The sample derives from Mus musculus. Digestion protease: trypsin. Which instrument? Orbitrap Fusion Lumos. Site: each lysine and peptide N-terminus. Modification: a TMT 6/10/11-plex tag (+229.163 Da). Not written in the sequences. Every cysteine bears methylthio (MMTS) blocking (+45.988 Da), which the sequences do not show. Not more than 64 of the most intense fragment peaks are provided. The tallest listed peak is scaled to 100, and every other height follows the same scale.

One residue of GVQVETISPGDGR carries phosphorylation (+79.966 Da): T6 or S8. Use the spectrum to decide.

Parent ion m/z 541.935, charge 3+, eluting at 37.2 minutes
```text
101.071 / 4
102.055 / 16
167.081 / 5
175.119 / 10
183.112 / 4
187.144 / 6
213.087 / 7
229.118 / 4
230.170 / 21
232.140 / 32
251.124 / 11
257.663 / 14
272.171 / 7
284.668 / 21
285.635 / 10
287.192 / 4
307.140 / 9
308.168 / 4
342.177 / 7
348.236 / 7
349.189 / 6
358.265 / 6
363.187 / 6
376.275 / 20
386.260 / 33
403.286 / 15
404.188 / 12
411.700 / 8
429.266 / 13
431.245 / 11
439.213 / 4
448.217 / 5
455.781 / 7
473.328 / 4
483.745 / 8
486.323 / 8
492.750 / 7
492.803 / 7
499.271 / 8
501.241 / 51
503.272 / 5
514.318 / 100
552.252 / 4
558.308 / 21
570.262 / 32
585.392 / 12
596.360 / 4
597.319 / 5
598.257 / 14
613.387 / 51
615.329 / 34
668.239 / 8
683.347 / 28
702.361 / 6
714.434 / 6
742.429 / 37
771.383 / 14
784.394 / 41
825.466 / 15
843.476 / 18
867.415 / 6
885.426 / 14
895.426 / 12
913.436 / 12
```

site: S8 | peptide: GVQVETIS(ph)PGDGR. Fits S8, not T6: y6 at 668.239 and b6 at 843.476.

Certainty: high
What each peak is:
m/z 101.071: Q immonium
m/z 102.055: E immonium
m/z 175.119: y1
m/z 229.118: int(VE)
m/z 230.170: cleaved tag
m/z 232.140: y2
m/z 251.124: y5²⁺
m/z 285.635: y6-H3PO4²⁺
m/z 287.192: b1
m/z 342.177: y7-H3PO4²⁺
m/z 358.265: a2
m/z 386.260: b2
m/z 404.188: y4
m/z 486.323: a3
m/z 501.241: y5
m/z 514.318: b3
m/z 570.262: y6-H3PO4
m/z 585.392: a4
m/z 596.360: b4-NH3
m/z 613.387: b4
m/z 668.239: y6
m/z 683.347: y7-H3PO4
m/z 714.434: a5
m/z 742.429: b5
m/z 784.394: y8-H3PO4
m/z 825.466: b6-H2O
m/z 843.476: b6
m/z 913.436: y9-H3PO4